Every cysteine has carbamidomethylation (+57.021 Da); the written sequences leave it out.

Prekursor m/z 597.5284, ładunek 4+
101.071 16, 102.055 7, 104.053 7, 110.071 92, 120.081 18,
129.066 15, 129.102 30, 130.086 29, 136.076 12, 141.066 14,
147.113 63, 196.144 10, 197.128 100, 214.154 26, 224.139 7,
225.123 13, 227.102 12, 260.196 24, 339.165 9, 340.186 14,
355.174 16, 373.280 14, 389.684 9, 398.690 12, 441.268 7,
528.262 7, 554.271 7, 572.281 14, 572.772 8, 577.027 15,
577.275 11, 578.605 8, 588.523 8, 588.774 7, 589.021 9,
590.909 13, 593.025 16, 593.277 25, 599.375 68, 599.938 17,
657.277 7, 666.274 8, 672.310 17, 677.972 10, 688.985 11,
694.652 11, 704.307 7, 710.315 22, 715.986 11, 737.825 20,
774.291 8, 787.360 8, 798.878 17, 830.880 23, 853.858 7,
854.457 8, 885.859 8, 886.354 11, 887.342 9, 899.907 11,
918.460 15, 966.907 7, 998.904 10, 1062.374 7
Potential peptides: {"QLNSFHSVMCQHGM[Oxidation]DPELIK": "99%"}
Formula: C101H159N29O32S3 | Mass error: -1.0 ppm | Backbone bonds with an ion: 13 of 19 | Protein: Unconventional myosin-Va (Myo5a, Q99104) | Measured neutral mass: 2386.084 Da | Order not fixed by the main ion series: Q1-L2, S4-F5, C10-Q11, G13-D15, P16-E17
Interpreted peaks:
a1: 101.071
imm. E: 102.055
imm. M: 104.053
imm. H: 110.071
imm. F: 120.081
y1-H2O: 129.102
y1-NH3: 130.086
y1: 147.113
a2: 214.154
b2-H2O: 224.139
b2-NH3: 225.123
int(PE): 227.102
y2: 260.196
b3-NH3: 339.165
int(PEL): 340.186
b6-H2O++: 355.174
y3: 373.280
b7-H2O++: 398.690
y9++: 528.262
b5-H2O: 572.281
p-H2O++++: 593.025
p-NH3++++: 593.277
y5: 599.375
y15+++: 599.938
y11++: 672.310
y17+++: 677.972
y18+++: 715.986
y12++: 737.825
y13++: 787.360
y14-CH4SO++: 798.878
y14++: 830.880
y8-CH4SO: 854.457
b15-H2O++: 885.859
b15-NH3++: 886.354
y8: 918.460
b17-H2O++: 998.904

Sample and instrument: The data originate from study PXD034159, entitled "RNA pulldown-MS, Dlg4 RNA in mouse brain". Sample: Mus musculus. Digestion was done with trypsin. MS used: Q Exactive HF.